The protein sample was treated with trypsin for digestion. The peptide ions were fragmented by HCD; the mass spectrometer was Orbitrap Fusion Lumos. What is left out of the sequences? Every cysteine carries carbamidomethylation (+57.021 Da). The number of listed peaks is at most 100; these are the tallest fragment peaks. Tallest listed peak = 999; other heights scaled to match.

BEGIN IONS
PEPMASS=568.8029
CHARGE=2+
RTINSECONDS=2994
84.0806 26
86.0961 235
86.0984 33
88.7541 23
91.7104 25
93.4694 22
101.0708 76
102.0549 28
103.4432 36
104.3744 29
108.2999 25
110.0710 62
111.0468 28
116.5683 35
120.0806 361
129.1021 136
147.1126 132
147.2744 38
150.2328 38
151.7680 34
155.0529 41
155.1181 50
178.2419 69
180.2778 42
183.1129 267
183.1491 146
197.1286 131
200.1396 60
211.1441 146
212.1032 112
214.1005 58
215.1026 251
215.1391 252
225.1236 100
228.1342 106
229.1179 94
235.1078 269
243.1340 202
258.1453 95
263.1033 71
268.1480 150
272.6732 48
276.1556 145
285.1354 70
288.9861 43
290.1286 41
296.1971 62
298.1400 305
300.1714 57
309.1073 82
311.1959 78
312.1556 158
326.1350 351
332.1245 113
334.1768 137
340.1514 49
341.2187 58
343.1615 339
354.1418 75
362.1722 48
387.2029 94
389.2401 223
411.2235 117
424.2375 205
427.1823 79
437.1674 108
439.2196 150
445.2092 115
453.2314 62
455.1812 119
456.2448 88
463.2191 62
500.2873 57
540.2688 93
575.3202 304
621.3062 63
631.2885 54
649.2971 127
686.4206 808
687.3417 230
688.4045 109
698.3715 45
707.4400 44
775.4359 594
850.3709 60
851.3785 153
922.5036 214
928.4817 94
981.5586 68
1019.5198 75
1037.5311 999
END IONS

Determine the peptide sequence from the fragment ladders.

Precursor m/z = 568.8029, charge = 2+, neutral mass = 1135.591 Da.

The y series goes from the C-terminus, and its starting value is water plus a proton (19.018):
y1 147.1126: +128.0948 = K
y2 276.1556: +129.0430 = E
y3 389.2401: +113.0845 = L/I
y4 575.3202: +186.0801 = W
y5 688.4045: +113.0843 = L/I
y6 775.4359: +87.0314 = S
y7 922.5036: +147.0677 = F
y8 1037.5311: +115.0275 = D
Between the last y ion and the whole peptide (MH+): 99.07 = V

Stepping through the b ions from the N-terminus, beginning from a proton (1.007):
b2 215.1026: +214.0953 = a gap that could be D + V
b3 362.1722: +147.0696 = F

It matches VDFSLWIEK, which is 1135.591 Da by calculation. Telling L from I takes more than these masses.

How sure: 99%
Fragment annotation: y1 +K (147.1126), y2 +E (276.1556), y3 +I (389.2401), y4 +W (575.3202), y5 +L (688.4045), y6 +S (775.4359), y7 +F (922.5036), y8 +D (1037.5311), b2 +VD (215.1026), b3 +F (362.1722), y1-H2O (129.1021), y2-H2O (258.1453), y8-H2O (1019.5198), a3 (334.1768), internal SLW (387.2029), internal DFSL (463.2191), internal SLWI (500.2873), K-NH3 immonium (84.0806), L/I immonium (86.0961), E immonium (102.0549), F immonium (120.0806)